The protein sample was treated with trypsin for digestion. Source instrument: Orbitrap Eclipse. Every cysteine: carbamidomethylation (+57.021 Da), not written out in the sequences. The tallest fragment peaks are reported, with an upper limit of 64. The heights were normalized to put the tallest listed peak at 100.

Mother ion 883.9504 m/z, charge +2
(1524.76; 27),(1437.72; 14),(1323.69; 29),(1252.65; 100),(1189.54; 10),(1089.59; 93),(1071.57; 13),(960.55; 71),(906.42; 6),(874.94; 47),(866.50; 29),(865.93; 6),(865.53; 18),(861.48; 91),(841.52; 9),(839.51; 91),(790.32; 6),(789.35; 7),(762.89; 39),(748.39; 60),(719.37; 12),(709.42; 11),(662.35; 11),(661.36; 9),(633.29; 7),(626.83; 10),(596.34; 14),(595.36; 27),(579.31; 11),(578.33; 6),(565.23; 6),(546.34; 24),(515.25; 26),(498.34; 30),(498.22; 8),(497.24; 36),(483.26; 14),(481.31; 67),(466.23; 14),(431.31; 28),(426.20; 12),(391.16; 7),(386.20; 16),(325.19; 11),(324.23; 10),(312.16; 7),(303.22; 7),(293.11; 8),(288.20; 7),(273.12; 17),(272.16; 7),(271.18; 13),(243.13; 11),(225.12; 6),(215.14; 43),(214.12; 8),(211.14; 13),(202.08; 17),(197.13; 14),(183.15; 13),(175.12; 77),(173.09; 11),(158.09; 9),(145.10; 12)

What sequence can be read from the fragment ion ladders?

Precursor (2+) at m/z 883.9504: neutral mass 1765.886 Da.

The y ladder begins at 19.018 (water plus a proton) and is read from the C-terminus:
y1 175.12: +156.10 = R
y2 303.22: +128.10 = K
y3 431.31: +128.09 = K
y4 546.34: +115.03 = D
y5 661.36: +115.02 = D
y6 748.39: +87.03 = S
y7 861.48: +113.09 = L/I
y8 960.55: +99.07 = V
y9 1089.59: +129.04 = E
y10 1252.65: +163.06 = Y
y11 1323.69: +71.04 = A
y12 1437.72: +114.03 = N
y13 1524.76: +87.04 = S
Last y ion to MH+: 242.13 = a gap that fits E + L/I, or K + N (order open)

b-ion series, N-terminus onward, starting at 1.007 (a proton):
b2 243.13: +242.12 = a gap that fits E + L/I, or K + N (order open)
b? 515.25: +272.12 = a gap (residues unknown)
b? 906.42: +391.17 = a gap (residues unknown)

Sequence with mass gaps: [gap 242.12]SNAYEVLSDDKKR. L stands for leucine or isoleucine, which have the same mass.

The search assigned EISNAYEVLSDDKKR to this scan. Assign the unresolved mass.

EI accounts for the 242.12 gap (calc. 242.127).
Total: 1765.885 Da calculated, 1765.886 Da from the precursor.

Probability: 0.99
Fragment ions:
ion	m/z
y1-NH3+	158.09
y1+	175.12
internal-SN	202.08
a2+	215.14
b2-H2O+	225.12
b2+	243.13
internal-SNA	273.12
internal-YE	293.11
y2+	303.22
b3-H2O+	312.16
internal-ISNA	386.20
b4-H2O+	426.20
y3+	431.31
b5-H2O+	497.24
b5-NH3+	498.22
b5+	515.25
y4+	546.34
y10++	626.83
y5+	661.36
y11++	662.35
y12++	719.37
y6+	748.39
y13++	762.89
b7-H2O+	789.35
b7-NH3+	790.32
y7+	861.48
precursor-H2O++	874.94
b8+	906.42
y8+	960.55
y9-H2O+	1071.57
y9+	1089.59
y10+	1252.65
y11+	1323.69
y12+	1437.72
y13+	1524.76